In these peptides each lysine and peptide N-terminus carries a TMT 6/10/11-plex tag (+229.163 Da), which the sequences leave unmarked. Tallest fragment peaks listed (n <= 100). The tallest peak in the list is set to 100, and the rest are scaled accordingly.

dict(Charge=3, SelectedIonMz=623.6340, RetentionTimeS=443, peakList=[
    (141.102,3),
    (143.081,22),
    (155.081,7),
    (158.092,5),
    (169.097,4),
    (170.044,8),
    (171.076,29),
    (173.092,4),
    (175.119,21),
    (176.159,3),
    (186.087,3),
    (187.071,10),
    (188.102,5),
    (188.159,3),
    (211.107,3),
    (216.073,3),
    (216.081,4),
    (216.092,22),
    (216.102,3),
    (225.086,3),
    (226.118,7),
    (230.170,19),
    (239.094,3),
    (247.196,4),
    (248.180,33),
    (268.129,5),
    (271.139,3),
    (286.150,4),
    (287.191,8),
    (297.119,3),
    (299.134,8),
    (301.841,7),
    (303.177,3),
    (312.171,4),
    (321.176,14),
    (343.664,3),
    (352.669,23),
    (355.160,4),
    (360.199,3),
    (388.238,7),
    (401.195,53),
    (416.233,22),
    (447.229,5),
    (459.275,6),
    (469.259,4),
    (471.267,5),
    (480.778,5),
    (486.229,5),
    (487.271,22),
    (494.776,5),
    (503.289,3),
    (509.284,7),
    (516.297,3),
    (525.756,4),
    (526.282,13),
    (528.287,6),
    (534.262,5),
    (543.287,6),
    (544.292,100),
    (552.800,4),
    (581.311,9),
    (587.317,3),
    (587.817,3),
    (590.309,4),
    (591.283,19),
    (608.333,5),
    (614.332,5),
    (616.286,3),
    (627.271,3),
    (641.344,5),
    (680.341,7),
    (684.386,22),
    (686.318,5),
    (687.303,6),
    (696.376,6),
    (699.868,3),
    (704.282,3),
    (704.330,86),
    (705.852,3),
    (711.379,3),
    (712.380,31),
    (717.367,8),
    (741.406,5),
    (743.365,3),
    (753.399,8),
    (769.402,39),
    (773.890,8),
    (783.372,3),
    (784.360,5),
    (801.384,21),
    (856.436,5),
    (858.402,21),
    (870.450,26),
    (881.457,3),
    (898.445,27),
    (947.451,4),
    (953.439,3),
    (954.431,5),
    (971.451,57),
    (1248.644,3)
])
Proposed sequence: GEAGPAGEP[Oxidation]GPP[Oxidation]GSSGQR
Est. probability: 90%
Close rivals: n/a
Mods: oxidation on P9 and oxidation on P12 | Calculated mass: 1867.8863 Da | Mass error: -3.3 ppm | Explained intensity: 74% | Bonds covered: 17 of 17 | Source protein: Type I collagen (A0A3G1ZIU1) | Position in protein: 721-738 | Measured neutral mass: 1867.880 Da
What each peak is: 544.292 [b4] | 704.330 [y7] | 971.451 [y10] | 401.195 [y8(2+)] | 769.402 [b7] | 712.380 [b6] | 171.076 [internal P[Oxidation]G] | 898.445 [b8] | 870.450 [a8] | 352.669 [y7(2+)] | 487.271 [b3] | 143.081 [internal P[Oxidation]G-CO] | 416.233 [b2] | 684.386 [a6] | 801.384 [y8] | 175.119 [y1] | 858.402 [y9] | 591.283 [y6] | 230.170 [intact tag] | 526.282 [b4-H2O] | 187.071 [internal GE] | 287.191 [b1] | 155.081 [internal GP] | 226.118 [internal AGP] | 388.238 [a2] | 459.275 [a3] | 687.303 [y7-NH3] | 641.344 [b5] | 447.229 [y4] | 158.092 [y1-NH3] | 784.360 [y8-NH3] | 534.262 [y5] | 486.229 [y10(2+)] | 268.129 [internal P[Oxidation]GP] | 954.431 [y10-NH3] | 686.318 [y7-H2O] | 741.406 [a7] | 286.150 [y2-NH3] | 355.160 [internal EAGP] | 469.259 [b3-H2O] | 169.097 [internal PA] | 516.297 [a4] | 303.177 [y2] | 360.199 [y3] | 343.664 [y7-H2O(2+)] | 211.107 [internal PP[Oxidation]] | 953.439 [y10-H2O] | 141.102 [internal PA-CO] | 783.372 [y8-H2O] | 186.087 [internal GQ]

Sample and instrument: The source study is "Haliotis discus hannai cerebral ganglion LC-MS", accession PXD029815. In terms of species, the sample is from Haliotis discus hannai. Sample details: run type: fraction series; material: cerebral ganglion; time of day: 00:00 (group D) and 12:00 (group L) mixed in TMT set. The peptides come from proteins digested with trypsin. Instrument = LTQ FT; fragmentation = HCD.